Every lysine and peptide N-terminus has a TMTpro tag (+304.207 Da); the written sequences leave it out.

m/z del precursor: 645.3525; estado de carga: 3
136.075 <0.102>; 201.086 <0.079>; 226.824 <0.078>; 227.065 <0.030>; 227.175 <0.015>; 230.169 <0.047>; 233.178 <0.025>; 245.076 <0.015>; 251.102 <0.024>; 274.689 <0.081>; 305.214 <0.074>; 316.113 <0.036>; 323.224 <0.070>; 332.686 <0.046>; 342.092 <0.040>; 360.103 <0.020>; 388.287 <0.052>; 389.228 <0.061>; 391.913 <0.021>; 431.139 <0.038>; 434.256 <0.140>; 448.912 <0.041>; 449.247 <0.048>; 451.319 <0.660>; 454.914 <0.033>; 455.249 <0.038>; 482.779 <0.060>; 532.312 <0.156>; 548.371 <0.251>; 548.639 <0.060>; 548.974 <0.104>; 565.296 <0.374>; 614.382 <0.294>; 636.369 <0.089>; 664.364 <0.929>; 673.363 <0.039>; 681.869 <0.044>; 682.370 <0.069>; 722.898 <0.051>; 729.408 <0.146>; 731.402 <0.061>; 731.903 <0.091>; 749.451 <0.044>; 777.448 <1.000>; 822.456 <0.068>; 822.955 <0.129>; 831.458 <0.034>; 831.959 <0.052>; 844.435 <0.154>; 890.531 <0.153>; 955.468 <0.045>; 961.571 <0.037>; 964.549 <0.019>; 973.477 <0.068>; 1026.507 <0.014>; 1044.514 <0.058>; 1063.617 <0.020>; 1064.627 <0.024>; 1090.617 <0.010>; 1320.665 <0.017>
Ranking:
  EMVLLAEDDYK - 99%
Chemical formula: C74[13C]14H142N14[15N]4O27S
Theoretical neutral mass: 1933.0364 Da
Precursor error: -0.4 ppm
Protein match: Nucleotide-binding protein Bd0338 (Bd0338, Q6MQW5)
Protein's organism: Bdellovibrio bacteriovorus
Order not fixed by the main ion series: none
Fragment matches: b4+ (777.448), b3+ (664.364), y1+ (451.319), b2+ (565.296), y2+ (614.382), y4+ (844.435), b5+ (890.531), y3+ (729.408), b1+ (434.256), immonium Y (136.075), a3+ (636.369), int AE (201.086), intact tag (305.214), y5+ (973.477), y6+ (1044.514), y5-H2O+ (955.468), a4+ (749.451), int EDD-H2O (342.092), int AEDD (431.139), b6+ (961.571), int AED (316.113), int ED-H2O (227.065), int EDD (360.103), b9+ (1320.665), int ED (245.076), int LL (227.175), y6-H2O+ (1026.507), b7+ (1090.617)

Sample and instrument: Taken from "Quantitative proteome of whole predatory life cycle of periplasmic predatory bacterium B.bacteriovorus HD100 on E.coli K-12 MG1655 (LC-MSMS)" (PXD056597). The specimen is from Bdellovibrio bacteriovorus HD100. Recorded for this sample: strain: HD100 and K-12 MG1655; material: cell pellet; genotype: wild type; medium: Ca/HEPES buffer. The digesting enzyme was trypsin. Spectra were acquired on Orbitrap Fusion Lumos.